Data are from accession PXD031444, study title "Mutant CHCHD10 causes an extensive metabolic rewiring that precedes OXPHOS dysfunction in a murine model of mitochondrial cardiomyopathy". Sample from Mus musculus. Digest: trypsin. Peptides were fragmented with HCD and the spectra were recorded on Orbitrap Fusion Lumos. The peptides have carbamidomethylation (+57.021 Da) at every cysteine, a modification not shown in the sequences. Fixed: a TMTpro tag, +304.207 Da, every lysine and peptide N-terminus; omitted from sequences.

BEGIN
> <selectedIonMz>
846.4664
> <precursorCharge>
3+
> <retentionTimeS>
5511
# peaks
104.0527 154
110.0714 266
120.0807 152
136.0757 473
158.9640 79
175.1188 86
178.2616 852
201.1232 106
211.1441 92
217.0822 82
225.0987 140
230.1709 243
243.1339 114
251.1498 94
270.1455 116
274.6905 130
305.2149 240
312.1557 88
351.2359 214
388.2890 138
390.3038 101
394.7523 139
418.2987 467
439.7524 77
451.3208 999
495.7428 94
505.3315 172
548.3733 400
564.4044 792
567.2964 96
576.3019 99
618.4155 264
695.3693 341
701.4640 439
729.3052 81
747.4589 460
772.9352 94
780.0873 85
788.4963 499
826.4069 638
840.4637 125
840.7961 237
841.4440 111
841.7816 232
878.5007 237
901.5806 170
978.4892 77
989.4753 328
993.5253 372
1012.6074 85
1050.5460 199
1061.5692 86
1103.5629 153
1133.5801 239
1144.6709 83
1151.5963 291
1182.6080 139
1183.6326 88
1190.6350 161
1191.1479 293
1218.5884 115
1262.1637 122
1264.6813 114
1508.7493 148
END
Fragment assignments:
451.3208  y1 +K
564.4044  y2 +L
701.4640  y3 +H
351.2359  y3 2+
788.4963  y4 +S
394.7523  y4 2+
901.5806  y5 +L
1144.6709  y7 +DQ
772.9352  y11 2+
418.2987  b1 +I
505.3315  b2 +S
618.4155  b3 +I
747.4589  b4 +E
878.5007  b5 +M
993.5253  b6 +N[Deamidated]
1050.5460  b7 +G
1151.5963  b8 +T
1264.6813  b9 +L
1508.7493  b11 +ED
1012.6074  y6-NH3
1133.5801  b8-H2O
978.4892  b15-H2O 2+
390.3038  a1
840.4637  p-H2O 3+
840.7961  p-NH3 3+
201.1232  internal SI
225.0987  internal SH
243.1339  internal IE
251.1498  internal HL
104.0527  imm(M)
110.0714  imm(H)
305.2149  intact tag
Proposed peptides:
1. ISIEMN[Deamidated]GTLEDQLSHLK (confidence 0.99)
Molecular formula: C98[13C]14H187N23[15N]4O36S
Theoretical neutral mass: 2536.3704 Da
Mass error: +2.8 ppm
Share of listed intensity explained: 56%
Source protein: Alpha-actinin-4 (Actn4, P57780)
Residues: 676-692
Taxon: Mus musculus
Precursor neutral mass: 2536.377 Da
Residues the ladder does not order: none